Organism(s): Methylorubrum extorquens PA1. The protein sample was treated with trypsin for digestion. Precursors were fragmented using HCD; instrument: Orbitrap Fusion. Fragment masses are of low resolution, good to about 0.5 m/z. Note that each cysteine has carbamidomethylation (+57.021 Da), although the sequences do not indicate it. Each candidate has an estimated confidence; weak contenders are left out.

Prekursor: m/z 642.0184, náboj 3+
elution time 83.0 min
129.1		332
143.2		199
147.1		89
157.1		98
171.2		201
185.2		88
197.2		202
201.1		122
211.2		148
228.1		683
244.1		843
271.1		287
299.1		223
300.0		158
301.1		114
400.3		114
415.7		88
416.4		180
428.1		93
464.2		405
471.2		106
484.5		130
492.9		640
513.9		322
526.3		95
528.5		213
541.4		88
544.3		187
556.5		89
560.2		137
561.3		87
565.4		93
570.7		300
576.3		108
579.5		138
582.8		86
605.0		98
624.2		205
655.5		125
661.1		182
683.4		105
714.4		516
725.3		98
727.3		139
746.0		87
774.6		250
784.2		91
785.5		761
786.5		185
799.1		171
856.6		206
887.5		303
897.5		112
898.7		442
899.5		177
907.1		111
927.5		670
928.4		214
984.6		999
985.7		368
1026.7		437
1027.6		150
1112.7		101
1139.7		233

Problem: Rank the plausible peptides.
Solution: KLGEEAVEAVIAAVQGDPK (confidence 99%)

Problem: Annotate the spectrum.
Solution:
y2 244.1
y8 785.5
b9 927.5
y7 714.4
y18++ or y9 898.7
b10 1026.7
b9++ 464.2
y1-H2O 129.1
b10++ 513.9
b11++ 570.7
b16-H2O++ 774.6
b11 1139.7
b3 299.1
b9 M+1 928.4
b8 856.6
y5 544.3
y8 M+1 786.5
y4 416.4
b10 M+1 1027.6
b7 727.3
y1 147.1
b15-H2O++ 746.0

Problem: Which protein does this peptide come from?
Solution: Phosphoribosyl-ATP pyrophosphatase (hisE, A0A2N9ARZ1), residues 49 to 67.